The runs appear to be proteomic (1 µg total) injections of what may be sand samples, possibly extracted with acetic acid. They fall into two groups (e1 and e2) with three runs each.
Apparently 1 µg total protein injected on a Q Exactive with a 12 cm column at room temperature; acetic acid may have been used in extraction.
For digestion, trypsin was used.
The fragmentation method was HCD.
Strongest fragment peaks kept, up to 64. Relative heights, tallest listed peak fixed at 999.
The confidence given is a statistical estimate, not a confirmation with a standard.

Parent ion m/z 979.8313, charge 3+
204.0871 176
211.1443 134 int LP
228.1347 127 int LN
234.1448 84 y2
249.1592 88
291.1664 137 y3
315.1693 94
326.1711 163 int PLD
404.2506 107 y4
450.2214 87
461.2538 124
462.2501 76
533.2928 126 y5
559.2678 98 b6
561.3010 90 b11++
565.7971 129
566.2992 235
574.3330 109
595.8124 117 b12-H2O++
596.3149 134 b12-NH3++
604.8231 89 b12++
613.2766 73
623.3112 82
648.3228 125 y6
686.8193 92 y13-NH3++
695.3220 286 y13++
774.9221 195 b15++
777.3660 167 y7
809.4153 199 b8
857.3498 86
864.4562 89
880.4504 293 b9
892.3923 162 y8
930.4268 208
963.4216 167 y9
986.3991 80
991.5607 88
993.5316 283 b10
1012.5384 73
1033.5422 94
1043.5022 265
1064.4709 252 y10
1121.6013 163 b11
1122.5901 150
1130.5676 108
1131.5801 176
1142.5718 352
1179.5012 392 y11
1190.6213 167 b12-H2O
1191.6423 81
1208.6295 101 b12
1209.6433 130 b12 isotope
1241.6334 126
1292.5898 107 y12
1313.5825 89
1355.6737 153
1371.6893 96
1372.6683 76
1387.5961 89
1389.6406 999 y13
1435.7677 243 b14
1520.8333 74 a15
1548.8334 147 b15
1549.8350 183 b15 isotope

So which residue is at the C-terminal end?
Lysine (K).

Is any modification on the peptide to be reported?
None.

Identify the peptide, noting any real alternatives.
SGISDVHLALQSLNLPLDTADEDEIGSK
Posterior probability: 0.99

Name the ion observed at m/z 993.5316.
m/z 993.5316 is b10: the first 10 residues (SGISDVHLAL), charge 1+.

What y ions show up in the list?
y2, y3, y4, y5, y6, y7, y8, y9, y10, y11, y12 and y13.

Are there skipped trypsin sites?
No missed sites.